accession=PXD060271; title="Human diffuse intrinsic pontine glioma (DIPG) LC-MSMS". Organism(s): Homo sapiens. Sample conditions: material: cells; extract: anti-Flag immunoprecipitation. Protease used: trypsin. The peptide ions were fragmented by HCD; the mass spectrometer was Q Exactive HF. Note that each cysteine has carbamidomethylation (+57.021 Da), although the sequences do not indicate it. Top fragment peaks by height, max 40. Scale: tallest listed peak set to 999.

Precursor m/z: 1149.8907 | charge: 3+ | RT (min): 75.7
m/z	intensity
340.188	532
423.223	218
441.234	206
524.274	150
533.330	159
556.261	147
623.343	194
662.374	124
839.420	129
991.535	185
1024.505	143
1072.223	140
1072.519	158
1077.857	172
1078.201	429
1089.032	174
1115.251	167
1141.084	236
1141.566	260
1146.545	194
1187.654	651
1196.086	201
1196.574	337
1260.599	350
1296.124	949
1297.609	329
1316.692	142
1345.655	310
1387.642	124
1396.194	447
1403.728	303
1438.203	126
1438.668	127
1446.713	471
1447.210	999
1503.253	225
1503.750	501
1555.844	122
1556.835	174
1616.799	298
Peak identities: int(PEL) (340.188), int(PELT) (441.234), y5 (533.330), b5 (556.261), y6 (662.374), b8-H2O (839.420), y9 (991.535), y19^2 (1024.505), y30^3 (1077.857), y30^3 13C (1078.201), y20^2 (1089.032), y21^2 (1146.545), y11 (1187.654), y22^2 (1196.086), y23^2 (1260.599), y24^2 (1296.124), y12 (1316.692), y25^2 (1345.655), y26-NH3^2 (1387.642), y26^2 (1396.194), y13 (1403.728), y27-NH3^2 (1438.203), y27^2 (1446.713), y27^2 13C (1447.210), y28^2 (1503.253), y28^2 13C (1503.750)
Peptide candidates:
- SEPELTTVAEVDESNGEEKSEPVSEIETSVVK | very high
Modifications: none
Error: +5.5 ppm
Explained intensity: 74%
Bonds covered: 17 of 31
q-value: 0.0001
Protein: Pleckstrin homology domain-containing family A member 5 (PLEKHA5, Q9HAU0)
Position in protein: 809-840
Protein's organism: Homo sapiens
Stretches of unproven order: S1-E2, P3-E4, S14-K19, P22-V23, S24-I26, T28-K32